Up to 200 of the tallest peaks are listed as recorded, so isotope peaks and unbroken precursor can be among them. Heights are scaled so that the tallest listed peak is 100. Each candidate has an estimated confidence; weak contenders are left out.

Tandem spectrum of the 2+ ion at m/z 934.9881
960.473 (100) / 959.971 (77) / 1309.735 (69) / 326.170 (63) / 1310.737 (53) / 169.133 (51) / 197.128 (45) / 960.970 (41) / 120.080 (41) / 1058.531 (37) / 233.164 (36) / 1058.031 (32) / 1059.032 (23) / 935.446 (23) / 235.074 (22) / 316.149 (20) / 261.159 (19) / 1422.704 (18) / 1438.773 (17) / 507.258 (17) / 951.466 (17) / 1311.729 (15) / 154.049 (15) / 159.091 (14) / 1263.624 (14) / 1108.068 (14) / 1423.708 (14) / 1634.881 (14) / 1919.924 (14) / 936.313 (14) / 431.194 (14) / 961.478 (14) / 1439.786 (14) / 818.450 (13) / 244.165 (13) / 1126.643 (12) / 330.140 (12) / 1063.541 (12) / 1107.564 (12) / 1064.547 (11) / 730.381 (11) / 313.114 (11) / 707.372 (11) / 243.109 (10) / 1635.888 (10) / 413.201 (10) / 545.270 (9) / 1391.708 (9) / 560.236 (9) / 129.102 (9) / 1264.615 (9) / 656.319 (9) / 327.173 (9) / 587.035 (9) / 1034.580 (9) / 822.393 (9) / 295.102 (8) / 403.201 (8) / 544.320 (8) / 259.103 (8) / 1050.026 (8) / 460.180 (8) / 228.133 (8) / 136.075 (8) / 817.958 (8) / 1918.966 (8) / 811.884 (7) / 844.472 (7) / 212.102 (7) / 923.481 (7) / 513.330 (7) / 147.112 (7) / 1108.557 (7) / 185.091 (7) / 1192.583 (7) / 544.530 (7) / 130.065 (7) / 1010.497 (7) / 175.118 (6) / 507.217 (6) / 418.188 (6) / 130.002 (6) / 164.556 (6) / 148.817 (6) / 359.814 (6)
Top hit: SM(+15.99)PVEPSPLALQDLVEK
ID confidence: very likely, 90%
Other contenders: n/a
Modified residues: oxidation on M2
Molecular formula: C82H137N19O28S
Error: +0.8 ppm
Share of listed intensity explained: 19%
Precursor neutral mass: 1867.962 Da
Peak labels: 129.102 -> y1-H2O | 147.112 -> y1 | 235.074 -> b2 | 403.201 -> a4 | 431.194 -> b4 | 560.236 -> b5 | 844.472 -> y7 | 1309.735 -> y12 | 1310.737 -> y12 isotope | 1311.729 -> y12 2nd isotope | 1438.773 -> y13 | 1439.786 -> y13 isotope | 1634.881 -> y15 | 1635.888 -> y15 isotope
Further peaks fit a co-eluting peptide: FLSNGAVPVPSIDDKAELQDSISC(+57.02)LK, 3+, precursor 935.14. Ions: 261.159 -> b2 | 507.258 -> y4 | 707.372 -> y6 | 1063.541 -> y9 | 1192.583 -> y10 | 1263.624 -> y11 | 1391.708 -> y12

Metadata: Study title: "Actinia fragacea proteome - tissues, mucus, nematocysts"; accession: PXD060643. The origin of the sample is Actinia fragacea. Recorded for this sample: material: nematocysts; extract: SDT buffer protein extract, trypsin digest. The digesting enzyme was trypsin. These spectra were measured on Q Exactive HF.